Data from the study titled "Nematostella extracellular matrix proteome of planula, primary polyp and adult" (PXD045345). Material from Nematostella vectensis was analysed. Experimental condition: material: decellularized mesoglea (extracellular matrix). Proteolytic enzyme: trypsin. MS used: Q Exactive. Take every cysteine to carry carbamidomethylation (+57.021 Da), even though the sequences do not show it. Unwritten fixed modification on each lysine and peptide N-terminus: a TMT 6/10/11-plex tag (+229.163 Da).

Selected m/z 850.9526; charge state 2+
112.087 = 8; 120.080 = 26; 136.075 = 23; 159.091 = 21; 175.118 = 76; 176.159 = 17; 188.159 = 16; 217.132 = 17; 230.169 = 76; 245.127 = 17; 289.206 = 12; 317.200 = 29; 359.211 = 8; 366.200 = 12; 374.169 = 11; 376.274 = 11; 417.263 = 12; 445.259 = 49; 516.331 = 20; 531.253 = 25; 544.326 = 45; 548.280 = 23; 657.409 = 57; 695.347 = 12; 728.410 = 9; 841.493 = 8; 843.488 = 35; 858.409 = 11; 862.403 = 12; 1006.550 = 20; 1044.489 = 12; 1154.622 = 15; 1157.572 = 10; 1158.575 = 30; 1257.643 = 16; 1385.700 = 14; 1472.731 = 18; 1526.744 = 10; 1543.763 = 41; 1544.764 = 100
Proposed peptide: SQVLWYFPFER
P(correct): 99%
Also possible: none
Mods: only the fixed ones
Theoretical neutral mass: 1699.8925 Da
Bonds covered: 8 of 10
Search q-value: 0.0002
Protein: PH domain-containing protein (NEMVEDRAFT_v1g224473, A7TAE6)
Protein positions: 174-184
Organism: Nematostella vectensis
Measured neutral mass: 1699.891 Da
Residues whose order the peaks leave open: P8-E10
Fragment ions: 112.09 R-NH3 immonium, 120.08 F immonium, 136.08 Y immonium, 159.09 W immonium, 175.12 y1, 217.13 internal-FP-CO, 230.17 tag ion, 245.13 internal-FP, 289.21 a1, 317.20 b1, 374.17 internal-PFE, 417.26 a2, 445.26 b2, 516.33 a3, 531.25 y4-NH3, 544.33 b3, 548.28 y4, 657.41 b4, 695.35 y5, 843.49 b5, 858.41 y6, 1006.55 b6, 1044.49 y7, 1157.57 y8